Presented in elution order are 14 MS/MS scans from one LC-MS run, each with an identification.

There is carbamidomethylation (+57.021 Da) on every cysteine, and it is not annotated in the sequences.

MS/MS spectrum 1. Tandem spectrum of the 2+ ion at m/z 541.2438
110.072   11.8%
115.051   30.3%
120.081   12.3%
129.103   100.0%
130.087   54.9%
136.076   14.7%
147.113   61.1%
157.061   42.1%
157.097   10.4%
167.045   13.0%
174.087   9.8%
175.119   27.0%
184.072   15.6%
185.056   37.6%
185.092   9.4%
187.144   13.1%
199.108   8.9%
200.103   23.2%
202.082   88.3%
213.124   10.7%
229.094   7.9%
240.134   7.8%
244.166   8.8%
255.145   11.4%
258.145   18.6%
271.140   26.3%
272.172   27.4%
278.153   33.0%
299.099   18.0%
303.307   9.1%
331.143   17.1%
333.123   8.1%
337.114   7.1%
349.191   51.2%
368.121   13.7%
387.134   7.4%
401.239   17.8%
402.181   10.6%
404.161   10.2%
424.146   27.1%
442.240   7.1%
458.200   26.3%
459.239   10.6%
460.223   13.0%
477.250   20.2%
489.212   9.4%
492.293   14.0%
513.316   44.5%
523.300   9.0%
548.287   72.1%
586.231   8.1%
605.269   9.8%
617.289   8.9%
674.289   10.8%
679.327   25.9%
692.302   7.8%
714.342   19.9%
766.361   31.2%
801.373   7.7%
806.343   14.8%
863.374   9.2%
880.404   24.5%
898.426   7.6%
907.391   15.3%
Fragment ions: y1 = 147.11, y2 = 278.15, y3 = 349.19, y4 = 477.25, y5 = 548.29, y6 = 679.33, y7 = 766.36, y8 = 880.40, b2 = 202.08, y1-H2O = 129.10, y1-NH3 = 130.09, y4-H2O = 459.24, y4-NH3 = 460.22, y8-NH3 = 863.37, y9-NH3^2 = 489.21, b2-H2O = 184.07, b2-NH3 = 185.06, b3-NH3 = 299.10, a2 = 174.09, int(AQ) = 200.10, int(NN) = 229.09, int(AQA) = 271.14, int(MAQ) = 331.14, int(NSM) = 333.12, int(MAQA) = 402.18, int(NSMA) = 404.16
Possible peptides: {"SNNSMAQAMK": 0.99}
Source protein: Charged multivesicular body protein 2a (Chmp2a, Q9DB34)

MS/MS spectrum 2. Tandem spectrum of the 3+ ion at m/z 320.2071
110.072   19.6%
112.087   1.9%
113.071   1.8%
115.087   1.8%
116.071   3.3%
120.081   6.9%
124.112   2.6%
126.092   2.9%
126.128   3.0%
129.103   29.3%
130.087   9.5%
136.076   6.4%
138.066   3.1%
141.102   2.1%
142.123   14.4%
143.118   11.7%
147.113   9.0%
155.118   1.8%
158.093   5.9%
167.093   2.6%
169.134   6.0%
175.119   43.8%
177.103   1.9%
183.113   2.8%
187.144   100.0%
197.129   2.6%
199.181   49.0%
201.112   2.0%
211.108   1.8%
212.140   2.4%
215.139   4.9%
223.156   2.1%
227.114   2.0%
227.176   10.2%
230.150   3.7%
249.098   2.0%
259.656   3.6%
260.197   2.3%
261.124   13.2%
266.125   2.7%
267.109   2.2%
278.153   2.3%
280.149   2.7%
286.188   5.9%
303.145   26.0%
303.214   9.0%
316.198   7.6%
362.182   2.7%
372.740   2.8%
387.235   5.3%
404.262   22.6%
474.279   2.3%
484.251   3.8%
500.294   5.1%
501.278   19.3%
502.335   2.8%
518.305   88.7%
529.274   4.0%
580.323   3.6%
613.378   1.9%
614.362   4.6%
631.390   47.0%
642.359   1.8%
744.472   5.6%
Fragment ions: y1 = 175.12, y2 = 303.21, y3 = 404.26, y4 = 518.31, y4^2 = 259.66, y5 = 631.39, y5^2 = 316.20, y6 = 744.47, y6^2 = 372.74, b2 = 215.14, y1-NH3 = 158.09, y2-NH3 = 286.19, y3-NH3 = 387.24, y4-H2O = 500.29, y4-NH3 = 501.28, y5-H2O = 613.38, y5-NH3 = 614.36, b2-H2O = 197.13, a2 = 187.14, int(IL-CO) = 199.18, int(TK-H2O) = 212.14, int(IL) = 227.18, int(TK) = 230.15, imm. R-NH3 = 112.09
Possible peptides: {"TILLNTKR": 0.99}
Source protein: Ras GTPase-activating-like protein IQGAP1 (Iqgap1, Q9JKF1)

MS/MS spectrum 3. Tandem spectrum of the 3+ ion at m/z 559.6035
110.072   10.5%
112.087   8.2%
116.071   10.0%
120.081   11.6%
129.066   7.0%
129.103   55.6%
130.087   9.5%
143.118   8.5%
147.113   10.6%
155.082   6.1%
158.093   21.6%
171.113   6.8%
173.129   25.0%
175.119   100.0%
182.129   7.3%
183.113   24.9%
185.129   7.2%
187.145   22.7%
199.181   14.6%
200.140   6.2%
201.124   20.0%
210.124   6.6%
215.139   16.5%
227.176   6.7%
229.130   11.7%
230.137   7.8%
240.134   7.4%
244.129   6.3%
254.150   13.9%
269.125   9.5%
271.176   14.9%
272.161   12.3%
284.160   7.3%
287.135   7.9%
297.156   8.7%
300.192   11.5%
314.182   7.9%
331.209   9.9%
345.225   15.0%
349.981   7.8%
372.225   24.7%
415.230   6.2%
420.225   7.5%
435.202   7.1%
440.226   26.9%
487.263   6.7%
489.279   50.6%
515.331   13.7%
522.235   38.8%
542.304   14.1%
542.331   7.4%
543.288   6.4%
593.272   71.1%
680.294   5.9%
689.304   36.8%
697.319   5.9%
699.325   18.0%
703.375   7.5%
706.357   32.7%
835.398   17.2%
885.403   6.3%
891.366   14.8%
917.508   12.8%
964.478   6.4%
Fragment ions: y1 = 175.12, y3 = 435.20, y4 = 522.24, y5 = 593.27, y6 = 706.36, y7 = 835.40, y1-NH3 = 158.09, y2-NH3 = 287.14, b2-H2O = 210.12, b6-NH3 = 697.32, a2 = 200.14, int(IAS-H2O) = 254.15, int(IAS) = 272.16, imm. R-NH3 = 112.09
Possible peptides: {"QVKEDNQEIASMER": 0.90}
Source protein: Intraflagellar transport protein 74 homolog (Ift74, Q8BKE9)

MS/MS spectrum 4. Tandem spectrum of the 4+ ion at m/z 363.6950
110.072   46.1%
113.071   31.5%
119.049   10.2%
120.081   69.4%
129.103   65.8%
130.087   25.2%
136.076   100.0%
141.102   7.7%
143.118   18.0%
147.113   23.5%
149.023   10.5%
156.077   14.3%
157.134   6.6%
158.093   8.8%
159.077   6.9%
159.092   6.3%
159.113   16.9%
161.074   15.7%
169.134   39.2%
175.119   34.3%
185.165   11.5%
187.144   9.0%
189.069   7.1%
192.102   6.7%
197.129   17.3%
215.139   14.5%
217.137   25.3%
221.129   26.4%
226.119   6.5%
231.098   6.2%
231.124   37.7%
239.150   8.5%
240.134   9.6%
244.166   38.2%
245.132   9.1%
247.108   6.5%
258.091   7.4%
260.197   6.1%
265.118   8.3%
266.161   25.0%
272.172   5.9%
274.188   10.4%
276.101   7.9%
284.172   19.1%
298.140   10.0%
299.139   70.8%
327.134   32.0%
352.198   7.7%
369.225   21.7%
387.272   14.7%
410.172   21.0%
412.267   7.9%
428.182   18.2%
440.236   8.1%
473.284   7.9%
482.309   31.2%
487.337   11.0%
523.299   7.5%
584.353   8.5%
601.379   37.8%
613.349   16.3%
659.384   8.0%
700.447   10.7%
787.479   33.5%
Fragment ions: y1 = 147.11, y2 = 284.17, y3 = 412.27, b2 = 327.13, b3 = 428.18, y1-H2O = 129.10, y1-NH3 = 130.09, y2-H2O = 266.16, y4-NH3 = 523.30, b3-H2O = 410.17, a2 = 299.14, imm. H = 110.07, imm. Y = 136.08
Possible peptides: {"YYTLEEIQKHK": 0.99}
Source protein: Cytochrome b5 (Cyb5a, P56395)

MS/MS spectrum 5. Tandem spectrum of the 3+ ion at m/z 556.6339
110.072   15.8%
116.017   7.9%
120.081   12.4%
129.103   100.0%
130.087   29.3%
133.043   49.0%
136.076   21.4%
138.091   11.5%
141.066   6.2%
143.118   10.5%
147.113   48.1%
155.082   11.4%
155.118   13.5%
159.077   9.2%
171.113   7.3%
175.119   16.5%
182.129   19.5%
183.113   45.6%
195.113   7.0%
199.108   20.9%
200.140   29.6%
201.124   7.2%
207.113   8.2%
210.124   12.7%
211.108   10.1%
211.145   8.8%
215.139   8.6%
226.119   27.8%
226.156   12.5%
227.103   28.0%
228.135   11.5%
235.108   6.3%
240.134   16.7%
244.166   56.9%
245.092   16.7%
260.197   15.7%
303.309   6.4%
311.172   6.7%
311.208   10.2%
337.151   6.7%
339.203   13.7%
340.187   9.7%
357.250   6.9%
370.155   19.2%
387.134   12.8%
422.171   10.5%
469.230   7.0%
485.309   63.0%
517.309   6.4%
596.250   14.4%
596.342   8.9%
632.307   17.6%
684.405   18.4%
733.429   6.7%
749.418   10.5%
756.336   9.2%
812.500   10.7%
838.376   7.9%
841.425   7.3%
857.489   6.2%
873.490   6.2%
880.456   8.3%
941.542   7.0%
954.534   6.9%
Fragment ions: y1 = 147.11, y2 = 260.20, y5 = 485.31, y7 = 684.41, y8 = 812.50, y9 = 941.54, b2 = 228.14, y1-H2O = 129.10, y1-NH3 = 130.09, y6-NH3 = 596.34, b2-H2O = 210.12, b2-NH3 = 211.11, b3-H2O = 370.16, b5-H2O = 596.25, b7-H2O = 838.38, b11-NH3^2 = 632.31, a2 = 200.14, int(PGA) = 226.12, int(PGAL) = 339.20, int(PEL) = 340.19, int(CPE) = 387.13, int(PELE) = 469.23, imm. C(cam) = 133.04
Possible peptides: {"QVCPELEKAQPGALK": 0.99}
Source protein: Medium-chain acyl-CoA ligase ACSF2, mitochondrial (Acsf2, Q8VCW8)

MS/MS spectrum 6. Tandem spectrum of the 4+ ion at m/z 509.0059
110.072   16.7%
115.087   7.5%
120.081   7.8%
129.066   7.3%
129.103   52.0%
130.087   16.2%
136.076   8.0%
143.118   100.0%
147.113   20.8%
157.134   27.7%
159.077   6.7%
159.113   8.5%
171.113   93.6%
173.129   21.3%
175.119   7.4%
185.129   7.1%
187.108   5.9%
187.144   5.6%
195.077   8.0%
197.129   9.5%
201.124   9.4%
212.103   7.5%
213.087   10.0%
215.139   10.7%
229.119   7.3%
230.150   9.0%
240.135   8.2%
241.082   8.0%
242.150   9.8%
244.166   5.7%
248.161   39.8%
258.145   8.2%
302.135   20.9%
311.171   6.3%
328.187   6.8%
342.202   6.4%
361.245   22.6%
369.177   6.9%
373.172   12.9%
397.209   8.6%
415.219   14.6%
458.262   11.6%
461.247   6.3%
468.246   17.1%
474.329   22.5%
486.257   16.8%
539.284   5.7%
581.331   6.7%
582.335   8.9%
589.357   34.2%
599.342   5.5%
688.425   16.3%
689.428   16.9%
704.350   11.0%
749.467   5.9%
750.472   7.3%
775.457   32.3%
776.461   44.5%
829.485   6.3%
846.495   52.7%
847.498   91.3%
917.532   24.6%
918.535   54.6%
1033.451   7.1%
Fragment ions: y1 = 147.11, y2 = 248.16, y3 = 361.25, y4 = 474.33, y1-H2O = 129.10, y1-NH3 = 130.09, y2-H2O = 230.15, imm. H = 110.07, imm. F = 120.08
Possible peptides: {"QHKDQWFKCDDAIITK": 0.85}

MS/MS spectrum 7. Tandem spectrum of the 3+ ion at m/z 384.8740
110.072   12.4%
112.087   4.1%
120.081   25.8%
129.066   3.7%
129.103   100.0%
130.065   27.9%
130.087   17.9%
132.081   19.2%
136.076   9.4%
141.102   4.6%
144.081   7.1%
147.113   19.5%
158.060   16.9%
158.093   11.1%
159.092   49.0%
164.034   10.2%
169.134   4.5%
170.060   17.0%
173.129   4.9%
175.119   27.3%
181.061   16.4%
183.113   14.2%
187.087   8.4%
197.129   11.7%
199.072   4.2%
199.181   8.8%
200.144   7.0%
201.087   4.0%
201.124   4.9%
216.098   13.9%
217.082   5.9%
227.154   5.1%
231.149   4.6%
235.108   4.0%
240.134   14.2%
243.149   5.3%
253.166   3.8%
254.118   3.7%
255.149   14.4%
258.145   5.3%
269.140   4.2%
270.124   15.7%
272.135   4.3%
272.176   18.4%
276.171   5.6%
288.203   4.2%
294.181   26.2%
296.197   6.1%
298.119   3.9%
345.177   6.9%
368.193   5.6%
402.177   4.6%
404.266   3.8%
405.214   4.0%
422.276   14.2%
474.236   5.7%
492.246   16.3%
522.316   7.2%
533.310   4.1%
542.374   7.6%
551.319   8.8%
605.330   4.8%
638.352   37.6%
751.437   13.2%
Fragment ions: y1 = 147.11, y2 = 294.18, y3 = 422.28, y4 = 551.32, y5 = 638.35, y6 = 751.44, b2 = 216.10, b3 = 402.18, y1-H2O = 129.10, y1-NH3 = 130.09, y2-H2O = 276.17, y3-H2O = 404.27, y4-H2O = 533.31, b2-NH3 = 199.07, int(SEK) = 345.18, int(EKF) = 405.21, int(SEKF) = 492.25, imm. F = 120.08, imm. W = 159.09
Possible peptides: {"SQWLSEKFK": 0.99}

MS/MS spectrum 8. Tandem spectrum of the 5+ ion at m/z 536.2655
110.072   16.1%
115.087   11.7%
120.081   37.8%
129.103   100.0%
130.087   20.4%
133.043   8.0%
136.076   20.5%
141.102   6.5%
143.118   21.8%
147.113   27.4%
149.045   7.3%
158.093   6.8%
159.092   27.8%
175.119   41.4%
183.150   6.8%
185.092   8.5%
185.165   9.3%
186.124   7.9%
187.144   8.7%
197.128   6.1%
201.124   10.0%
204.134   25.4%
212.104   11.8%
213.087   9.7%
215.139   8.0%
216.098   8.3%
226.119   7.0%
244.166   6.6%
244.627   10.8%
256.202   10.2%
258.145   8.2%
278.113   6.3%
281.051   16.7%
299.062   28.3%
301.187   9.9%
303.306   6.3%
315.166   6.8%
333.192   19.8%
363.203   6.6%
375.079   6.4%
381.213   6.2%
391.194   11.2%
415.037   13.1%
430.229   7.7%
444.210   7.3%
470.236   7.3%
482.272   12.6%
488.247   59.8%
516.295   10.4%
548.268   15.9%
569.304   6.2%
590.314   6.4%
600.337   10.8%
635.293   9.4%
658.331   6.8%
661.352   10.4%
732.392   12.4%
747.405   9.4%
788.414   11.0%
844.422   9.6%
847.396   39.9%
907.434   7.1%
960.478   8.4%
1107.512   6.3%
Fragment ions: y1 = 175.12, y3 = 391.19, y4 = 488.25, y4^2 = 244.63, b4 = 482.27, b5 = 569.30, b7 = 847.40, b8 = 960.48, y1-NH3 = 158.09, y4-H2O = 470.24, y16-NH3^2 = 907.43, imm. Y = 136.08
Possible peptides: {"RPIDSYDLPKREDDTSGMLPTDR": 0.90}
Source protein: LIM domain only 7 (Lmo7, A0AAQ4VMW3)

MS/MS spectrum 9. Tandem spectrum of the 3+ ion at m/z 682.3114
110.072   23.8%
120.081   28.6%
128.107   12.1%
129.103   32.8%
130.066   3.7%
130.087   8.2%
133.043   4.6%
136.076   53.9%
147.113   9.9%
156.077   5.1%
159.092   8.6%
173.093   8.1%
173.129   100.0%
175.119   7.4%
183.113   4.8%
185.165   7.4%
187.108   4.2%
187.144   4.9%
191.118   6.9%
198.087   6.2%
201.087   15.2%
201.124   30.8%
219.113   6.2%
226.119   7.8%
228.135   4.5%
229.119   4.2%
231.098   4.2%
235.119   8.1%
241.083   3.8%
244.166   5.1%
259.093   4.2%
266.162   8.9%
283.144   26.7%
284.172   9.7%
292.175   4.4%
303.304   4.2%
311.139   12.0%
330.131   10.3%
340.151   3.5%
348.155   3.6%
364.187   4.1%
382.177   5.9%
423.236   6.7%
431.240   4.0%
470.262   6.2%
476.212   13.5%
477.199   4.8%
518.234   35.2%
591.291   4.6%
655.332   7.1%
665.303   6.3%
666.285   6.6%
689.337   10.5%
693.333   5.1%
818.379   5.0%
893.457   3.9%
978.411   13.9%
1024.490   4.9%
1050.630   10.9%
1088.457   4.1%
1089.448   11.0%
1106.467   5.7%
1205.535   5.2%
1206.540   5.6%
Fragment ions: y1 = 147.11, y2 = 284.17, y3 = 431.24, y6 = 689.34, y7 = 818.38, y8 = 978.41, y9 = 1106.47, y10 = 1205.54, b2 = 201.12, b3 = 364.19, y1-H2O = 129.10, y1-NH3 = 130.09, y2-H2O = 266.16, y9-H2O = 1088.46, y9-NH3 = 1089.45, b2-H2O = 183.11, a2 = 173.13, int(AE-CO) = 173.09, int(FA-CO) = 191.12, int(AE) = 201.09, int(FA) = 219.11, int(VQ) = 228.14, int(EV) = 229.12, int(EE-CO) = 231.10, int(EE-H2O) = 241.08, int(EE) = 259.09, int(YF-CO) = 283.14, int(YF) = 311.14, int(AEE) = 330.13, int(FAE) = 348.16, int(YFA) = 382.18, int(FAEE) = 477.20, imm. H = 110.07, imm. F = 120.08, imm. C(cam) = 133.04, imm. Y = 136.08, y10+i = 1206.54
Possible peptides: {"TVYFAEEVQCEGNSFHK": 0.99}
Source protein: Cysteine and glycine-rich protein 1 (Csrp1, P97315)

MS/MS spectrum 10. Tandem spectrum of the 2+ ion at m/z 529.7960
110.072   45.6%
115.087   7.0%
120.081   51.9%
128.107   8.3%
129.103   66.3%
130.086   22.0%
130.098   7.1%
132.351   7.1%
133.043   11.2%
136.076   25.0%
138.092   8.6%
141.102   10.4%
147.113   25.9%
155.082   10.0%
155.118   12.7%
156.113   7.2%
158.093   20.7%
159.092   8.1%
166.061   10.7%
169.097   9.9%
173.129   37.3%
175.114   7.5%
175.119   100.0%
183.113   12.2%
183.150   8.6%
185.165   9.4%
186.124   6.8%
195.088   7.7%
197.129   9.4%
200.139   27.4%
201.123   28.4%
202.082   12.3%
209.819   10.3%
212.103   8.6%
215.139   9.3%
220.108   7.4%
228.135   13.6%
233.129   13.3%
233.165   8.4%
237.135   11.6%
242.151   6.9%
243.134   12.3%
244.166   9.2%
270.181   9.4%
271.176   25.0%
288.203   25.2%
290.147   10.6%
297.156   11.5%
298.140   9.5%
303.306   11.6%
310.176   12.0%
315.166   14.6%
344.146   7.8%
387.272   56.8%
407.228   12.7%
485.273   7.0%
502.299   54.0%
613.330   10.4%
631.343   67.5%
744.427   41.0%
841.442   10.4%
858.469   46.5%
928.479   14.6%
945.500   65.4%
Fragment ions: y1 = 175.12, y2 = 288.20, y3 = 387.27, y4 = 502.30, y5 = 631.34, y6 = 744.43, y7 = 858.47, y8 = 945.50, b2 = 201.12, b3 = 315.17, y1-NH3 = 158.09, y2-NH3 = 271.18, y4-NH3 = 485.27, y5-H2O = 613.33, y7-NH3 = 841.44, y8-NH3 = 928.48, b2-H2O = 183.11, b3-H2O = 297.16, b3-NH3 = 298.14, a2 = 173.13, int(NL-CO) = 200.14, int(SN) = 202.08, int(LE-CO) = 215.14, int(NL) = 228.14, int(LE) = 243.13, int(EDV) = 344.15
Possible peptides: {"LSNLEDVLR": 0.99}
Source protein: SUN domain-containing protein 1 (Sun1, Q9D666)

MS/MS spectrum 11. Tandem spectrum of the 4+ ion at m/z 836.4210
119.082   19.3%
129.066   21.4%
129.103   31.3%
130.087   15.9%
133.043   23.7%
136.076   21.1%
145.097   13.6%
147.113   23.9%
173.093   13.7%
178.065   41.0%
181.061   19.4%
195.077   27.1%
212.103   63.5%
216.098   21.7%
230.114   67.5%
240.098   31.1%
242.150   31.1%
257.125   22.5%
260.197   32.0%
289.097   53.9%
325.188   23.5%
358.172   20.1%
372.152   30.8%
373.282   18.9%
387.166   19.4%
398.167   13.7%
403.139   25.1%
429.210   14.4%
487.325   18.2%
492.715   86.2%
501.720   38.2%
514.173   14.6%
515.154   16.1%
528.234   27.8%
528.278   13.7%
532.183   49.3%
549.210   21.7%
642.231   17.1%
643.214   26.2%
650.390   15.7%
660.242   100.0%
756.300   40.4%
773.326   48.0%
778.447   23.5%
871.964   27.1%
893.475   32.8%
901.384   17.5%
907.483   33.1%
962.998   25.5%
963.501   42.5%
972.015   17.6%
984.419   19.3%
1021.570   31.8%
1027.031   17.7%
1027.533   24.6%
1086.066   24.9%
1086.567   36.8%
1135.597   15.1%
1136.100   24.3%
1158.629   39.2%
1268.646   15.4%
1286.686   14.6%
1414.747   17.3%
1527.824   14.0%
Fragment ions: y1 = 147.11, y2 = 260.20, y3 = 373.28, y4 = 487.33, y5 = 650.39, y6 = 778.45, y7 = 893.48, y8 = 1021.57, y9 = 1158.63, y10 = 1286.69, y11 = 1414.75, y12 = 1527.82, y14^2 = 871.96, y15^2 = 907.48, y18^2 = 1086.07, y19^2 = 1135.60, b2 = 289.10, b3 = 403.14, b4 = 532.18, b5 = 660.24, b6 = 773.33, b7 = 901.38, y1-H2O = 129.10, y1-NH3 = 130.09, y16-NH3^2 = 963.00, y17-NH3^2 = 1027.03, b4-H2O = 514.17, b4-NH3 = 515.15, b5-H2O = 642.23, b5-NH3 = 643.21, b6-NH3 = 756.30, b8-H2O = 984.42, a1 = 133.04, int(TA-CO) = 145.10, int(TA) = 173.09, int(QT-H2O) = 212.10, int(SQ) = 216.10, int(QT) = 230.11, int(QL) = 242.15, int(QQ) = 257.13, int(TQQ) = 358.17, int(QNE) = 372.15, int(TQQA) = 429.21, imm. Y = 136.08, y16-NH3^2+i = 963.50, y17-NH3^2+i = 1027.53, y18^2+i = 1086.57, y19^2+i = 1136.10
Possible peptides: {"CQNEQLQTAVTQQASQIQQHKDQYNLLK": 0.99}
Source protein: General vesicular transport factor p115 (Uso1, Q9Z1Z0)

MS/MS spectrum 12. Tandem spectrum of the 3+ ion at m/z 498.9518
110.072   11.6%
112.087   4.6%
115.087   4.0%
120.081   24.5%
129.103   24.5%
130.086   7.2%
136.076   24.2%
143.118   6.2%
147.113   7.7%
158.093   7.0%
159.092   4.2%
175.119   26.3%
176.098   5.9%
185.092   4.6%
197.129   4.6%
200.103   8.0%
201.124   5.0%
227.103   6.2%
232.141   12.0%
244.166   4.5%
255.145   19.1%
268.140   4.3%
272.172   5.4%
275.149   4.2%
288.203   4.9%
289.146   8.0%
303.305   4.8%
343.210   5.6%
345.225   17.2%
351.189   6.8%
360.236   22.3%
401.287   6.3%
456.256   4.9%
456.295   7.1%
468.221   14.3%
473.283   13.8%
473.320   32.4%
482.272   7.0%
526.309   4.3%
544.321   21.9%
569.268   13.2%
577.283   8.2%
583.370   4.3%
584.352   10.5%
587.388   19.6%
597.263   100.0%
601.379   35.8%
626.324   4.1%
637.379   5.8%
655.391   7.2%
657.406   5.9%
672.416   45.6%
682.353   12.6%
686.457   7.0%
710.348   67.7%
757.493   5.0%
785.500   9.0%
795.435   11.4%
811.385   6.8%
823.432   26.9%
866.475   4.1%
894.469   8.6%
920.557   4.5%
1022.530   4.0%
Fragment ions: y1 = 147.11, y3 = 360.24, y4 = 473.32, y5 = 601.38, y6 = 672.42, y7 = 785.50, b2 = 268.14, b4 = 468.22, b5 = 597.26, b6 = 710.35, b7 = 823.43, b8 = 894.47, b9 = 1022.53, y1-H2O = 129.10, y1-NH3 = 130.09, y3-NH3 = 343.21, y4-NH3 = 456.30, y5-NH3 = 584.35, y6-NH3 = 655.39, a5 = 569.27, a6 = 682.35, a7 = 795.44, a8 = 866.48, int(AQ) = 200.10, imm. R-NH3 = 112.09
Possible peptides: {"[Gln->pyro-Glu]-QRAEELLAQLGRK": 0.99}
Source protein: Myosin-14 (Myh14, Q6URW6)

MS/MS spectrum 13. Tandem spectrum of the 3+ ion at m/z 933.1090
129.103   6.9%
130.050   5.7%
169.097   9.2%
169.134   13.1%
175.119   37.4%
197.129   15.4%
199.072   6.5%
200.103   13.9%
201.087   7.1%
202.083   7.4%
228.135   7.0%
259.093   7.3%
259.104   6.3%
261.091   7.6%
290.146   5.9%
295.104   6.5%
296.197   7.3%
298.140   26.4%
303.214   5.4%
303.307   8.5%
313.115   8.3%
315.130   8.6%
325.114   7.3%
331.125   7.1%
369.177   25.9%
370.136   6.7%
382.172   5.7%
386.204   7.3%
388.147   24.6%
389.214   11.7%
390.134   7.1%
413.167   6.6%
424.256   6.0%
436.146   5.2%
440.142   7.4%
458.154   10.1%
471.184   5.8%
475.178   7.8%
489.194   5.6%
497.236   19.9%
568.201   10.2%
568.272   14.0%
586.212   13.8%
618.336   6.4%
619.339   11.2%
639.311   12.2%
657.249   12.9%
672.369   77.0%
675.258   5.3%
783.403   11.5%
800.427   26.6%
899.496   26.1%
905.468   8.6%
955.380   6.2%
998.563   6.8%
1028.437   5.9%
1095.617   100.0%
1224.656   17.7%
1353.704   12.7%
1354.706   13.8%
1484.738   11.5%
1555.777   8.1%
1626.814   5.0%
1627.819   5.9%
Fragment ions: y1 = 175.12, y2 = 290.15, y3 = 389.21, y6 = 672.37, y7 = 800.43, y8 = 899.50, y9 = 998.56, y10 = 1095.62, y11 = 1224.66, y12 = 1353.70, y13 = 1484.74, y14 = 1555.78, y15 = 1626.81, b1 = 130.05, b3 = 331.13, b4 = 388.15, b5 = 489.19, b7 = 675.26, y7-NH3 = 783.40, b2-H2O = 199.07, b3-H2O = 313.12, b4-H2O = 370.14, b5-H2O = 471.18, b6-H2O = 586.21, b7-H2O = 657.25, int(AP) = 169.10, int(PV-CO) = 169.13, int(PV) = 197.13, int(AQ) = 200.10, int(AE) = 201.09, int(SN) = 202.08, int(VQ) = 228.14, int(EE) = 259.09, int(SNG) = 259.10, int(ME) = 261.09, int(PVV) = 296.20, int(PAE) = 298.14, int(APAE) = 369.18, int(MEE) = 390.13, int(PVVQ) = 424.26, int(PAEAQ) = 497.24, int(PAEAQA) = 568.27, y12+i = 1354.71, y15+i = 1627.82
Possible peptides: {"[Acetyl]-SSNGTDAPAEAQAAMEEPVVQPSVVDR": 0.99}
Source protein: Perilipin-3 (Plin3, Q9DBG5)

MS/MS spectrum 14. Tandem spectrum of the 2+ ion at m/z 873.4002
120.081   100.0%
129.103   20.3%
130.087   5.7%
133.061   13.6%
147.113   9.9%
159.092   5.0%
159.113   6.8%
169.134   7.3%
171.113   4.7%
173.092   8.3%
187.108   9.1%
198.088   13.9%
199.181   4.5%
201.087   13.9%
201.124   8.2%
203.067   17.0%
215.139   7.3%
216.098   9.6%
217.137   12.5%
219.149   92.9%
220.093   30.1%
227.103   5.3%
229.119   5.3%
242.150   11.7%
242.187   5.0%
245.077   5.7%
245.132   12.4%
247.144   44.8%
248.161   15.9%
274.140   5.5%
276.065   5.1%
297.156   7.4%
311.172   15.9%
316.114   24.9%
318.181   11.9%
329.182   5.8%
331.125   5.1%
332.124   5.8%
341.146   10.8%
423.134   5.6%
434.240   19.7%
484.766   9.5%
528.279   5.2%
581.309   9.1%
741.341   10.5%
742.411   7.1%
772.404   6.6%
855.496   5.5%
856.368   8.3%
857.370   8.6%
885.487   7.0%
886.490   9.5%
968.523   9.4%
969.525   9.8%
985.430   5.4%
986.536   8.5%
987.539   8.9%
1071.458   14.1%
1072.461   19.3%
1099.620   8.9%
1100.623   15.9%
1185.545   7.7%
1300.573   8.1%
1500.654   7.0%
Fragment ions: y1 = 147.11, y2 = 248.16, y3 = 434.24, y4 = 581.31, y5 = 741.34, y6 = 856.37, y8 = 1071.46, b2 = 247.14, b3 = 318.18, y1-H2O = 129.10, y1-NH3 = 130.09, a2 = 219.15, int(VA) = 171.11, int(AE-CO) = 173.09, int(SQ-H2O) = 198.09, int(AE) = 201.09, int(LS) = 201.12, int(SQ) = 216.10, int(DL) = 229.12, int(ED) = 245.08, int(DC) = 276.07, int(LSQ-H2O) = 311.17, int(AED) = 316.11, int(LSQ) = 329.18, int(SQD) = 331.13, int(DCF) = 423.13, imm. F = 120.08, imm. W = 159.09, y6+i = 857.37
Possible peptides: {"FVAEDLSQDCFWTK": 0.99}
Source protein: Protein diaphanous homolog 1 (Diaph1, O08808)

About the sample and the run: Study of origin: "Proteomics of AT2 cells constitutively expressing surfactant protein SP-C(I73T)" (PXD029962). The sample was prepared from Mus musculus. The sample: strain: C57BL/6J; material: isolated lung alveolar type 2 cells; genotype: wild type (WT/CreERT). The digestion used trypsin. Instrument used: Q Exactive HF. Fragmentation used: HCD.